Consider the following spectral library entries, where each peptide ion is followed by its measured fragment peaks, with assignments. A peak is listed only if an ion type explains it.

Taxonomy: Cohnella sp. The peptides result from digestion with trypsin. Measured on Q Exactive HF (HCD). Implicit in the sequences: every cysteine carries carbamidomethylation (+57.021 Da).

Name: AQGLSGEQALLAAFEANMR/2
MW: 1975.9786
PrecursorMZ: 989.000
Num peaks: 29
101.072 107 imm(Q)
102.056 99 imm(E)
175.120 214 y1
183.077 112 b2-NH3
200.103 408 b2
240.098 102 b3-NH3
257.124 781 b3
342.216 268 a4
370.208 131 b4
420.203 141 y3
491.240 241 y4
620.281 242 y5
625.299 132 b7-H2O
643.307 145 b7
754.342 134 b8-NH3
767.347 488 y6
771.369 154 b8
838.388 628 y7
842.399 235 b9
909.425 999 y8
955.485 132 b10
980.487 145 prec-NH3^2+
1022.510 951 y9
1135.590 680 y10
1206.630 470 y11
1334.686 450 y12
1463.747 105 y13
1520.762 313 y14
1607.774 424 y15
ID confidence: 99%